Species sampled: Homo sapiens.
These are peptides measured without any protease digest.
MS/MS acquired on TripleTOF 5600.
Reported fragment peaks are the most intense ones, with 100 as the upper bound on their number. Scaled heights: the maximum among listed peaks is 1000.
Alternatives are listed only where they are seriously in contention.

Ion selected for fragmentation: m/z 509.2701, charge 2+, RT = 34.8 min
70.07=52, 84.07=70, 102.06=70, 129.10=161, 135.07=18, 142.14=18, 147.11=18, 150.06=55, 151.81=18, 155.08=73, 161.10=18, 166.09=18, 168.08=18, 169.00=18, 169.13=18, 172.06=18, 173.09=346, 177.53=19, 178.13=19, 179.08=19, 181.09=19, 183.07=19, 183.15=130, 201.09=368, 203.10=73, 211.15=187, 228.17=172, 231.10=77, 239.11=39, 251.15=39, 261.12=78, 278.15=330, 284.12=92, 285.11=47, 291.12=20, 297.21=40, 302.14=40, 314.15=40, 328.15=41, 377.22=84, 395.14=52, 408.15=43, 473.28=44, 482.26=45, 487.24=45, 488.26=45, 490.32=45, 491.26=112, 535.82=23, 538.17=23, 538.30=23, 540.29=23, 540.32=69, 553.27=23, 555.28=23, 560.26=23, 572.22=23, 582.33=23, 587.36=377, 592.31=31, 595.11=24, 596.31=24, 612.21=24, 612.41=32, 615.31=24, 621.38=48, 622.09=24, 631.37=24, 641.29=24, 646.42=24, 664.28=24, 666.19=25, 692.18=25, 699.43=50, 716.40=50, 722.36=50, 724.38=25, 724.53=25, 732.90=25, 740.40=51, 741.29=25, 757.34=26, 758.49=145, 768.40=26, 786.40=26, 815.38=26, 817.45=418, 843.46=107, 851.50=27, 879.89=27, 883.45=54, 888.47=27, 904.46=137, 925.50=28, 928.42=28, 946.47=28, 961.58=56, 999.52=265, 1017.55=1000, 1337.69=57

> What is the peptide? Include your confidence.
AETEPIVKM
Reliability: 99%

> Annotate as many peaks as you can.
817.45 y7 | 587.36 y5 | 201.09 b2 | 173.09 a2 | 278.15 y2 | 284.12 b3-H2O | 377.22 y3 | 261.12 y2-NH3 | 150.06 y1 | 722.36 b7-H2O | 716.40 y6 | 473.28 y4-NH3 | 328.15 int(TEP) | 302.14 b3 | 946.47 y8 | 183.07 b2-H2O